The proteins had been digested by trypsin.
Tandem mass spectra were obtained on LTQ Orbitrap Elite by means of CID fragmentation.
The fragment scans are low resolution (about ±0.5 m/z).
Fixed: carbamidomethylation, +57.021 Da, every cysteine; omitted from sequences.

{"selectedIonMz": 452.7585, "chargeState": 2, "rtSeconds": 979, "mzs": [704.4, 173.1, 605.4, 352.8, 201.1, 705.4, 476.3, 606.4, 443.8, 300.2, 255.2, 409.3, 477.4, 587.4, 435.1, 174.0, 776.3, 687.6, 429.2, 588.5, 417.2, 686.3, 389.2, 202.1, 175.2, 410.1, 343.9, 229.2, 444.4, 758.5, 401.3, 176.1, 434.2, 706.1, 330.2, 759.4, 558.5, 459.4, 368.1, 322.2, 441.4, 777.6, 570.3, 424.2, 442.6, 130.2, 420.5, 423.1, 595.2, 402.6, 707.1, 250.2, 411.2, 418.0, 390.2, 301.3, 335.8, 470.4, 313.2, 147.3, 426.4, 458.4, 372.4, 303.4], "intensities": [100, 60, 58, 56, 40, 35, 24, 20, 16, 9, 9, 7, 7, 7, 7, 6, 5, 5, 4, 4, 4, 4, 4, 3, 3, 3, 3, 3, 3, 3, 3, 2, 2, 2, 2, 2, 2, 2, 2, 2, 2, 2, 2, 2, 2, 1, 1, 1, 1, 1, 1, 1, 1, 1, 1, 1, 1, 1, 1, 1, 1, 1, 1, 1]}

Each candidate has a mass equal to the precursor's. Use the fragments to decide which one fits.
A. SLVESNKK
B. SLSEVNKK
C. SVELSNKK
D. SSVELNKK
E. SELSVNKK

Option A.

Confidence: very strong, 99%
Labelled peaks:
a2: 173.1
b2: 201.1
b3: 300.2
y6^2: 352.8
y3: 389.2
y3 M+1: 390.2
y7^2: 409.3
b4: 429.2
precursor-H2O^2: 443.8
y4: 476.3
y4 M+1: 477.4
y5-H2O: 587.4
y5: 605.4
y5 M+1: 606.4
y6-H2O: 686.3
y6: 704.4
y6 M+1: 705.4
b7: 758.5